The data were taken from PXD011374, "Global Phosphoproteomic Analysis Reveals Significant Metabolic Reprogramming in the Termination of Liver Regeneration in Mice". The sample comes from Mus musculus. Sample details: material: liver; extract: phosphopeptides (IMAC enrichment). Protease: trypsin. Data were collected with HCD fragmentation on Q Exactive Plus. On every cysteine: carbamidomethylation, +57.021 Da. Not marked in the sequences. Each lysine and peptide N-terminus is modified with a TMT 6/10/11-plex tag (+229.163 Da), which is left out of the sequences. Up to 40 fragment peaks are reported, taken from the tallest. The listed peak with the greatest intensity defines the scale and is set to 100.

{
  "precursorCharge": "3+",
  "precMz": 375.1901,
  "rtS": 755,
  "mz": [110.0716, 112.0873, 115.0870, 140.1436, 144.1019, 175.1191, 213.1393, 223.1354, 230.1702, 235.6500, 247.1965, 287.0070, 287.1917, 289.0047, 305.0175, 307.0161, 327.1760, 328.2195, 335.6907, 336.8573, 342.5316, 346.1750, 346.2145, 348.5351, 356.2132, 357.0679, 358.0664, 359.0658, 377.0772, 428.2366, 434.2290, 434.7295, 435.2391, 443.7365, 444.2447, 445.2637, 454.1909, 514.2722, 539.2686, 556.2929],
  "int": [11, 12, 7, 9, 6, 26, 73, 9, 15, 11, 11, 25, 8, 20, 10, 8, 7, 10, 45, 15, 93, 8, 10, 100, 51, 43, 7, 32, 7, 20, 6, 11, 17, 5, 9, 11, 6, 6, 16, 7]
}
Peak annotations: y1 +R at 175.12, y4 +GGR at 445.26, y4^2 at 223.14, y6^2 +PQ at 335.69, b1 +G at 287.19, b2 +S[+79.9663] at 454.19, y4-NH3 at 428.24, y5-NH3 at 556.29, y6-NH3^2 at 327.18, b2-H3PO4 at 356.21, parent-H3PO4^3 at 342.53, imm R-NH3 at 112.09, intact tag at 230.17
Sequences that fit:
#1 GS[+79.9663]PQGGRR (confidence 95%)
Molecular formula: C39[13C]4H76N16[15N]O16P; Explained intensity: 39%; Cleavages seen: 4 of 7; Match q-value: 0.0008; Protein match: F-actin-uncapping protein LRRC16A (Carmil1, Q6EDY6); Location: 1152-1159; Taxon: Mus musculus; Residues the ladder does not order: P3-Q4, G5-R7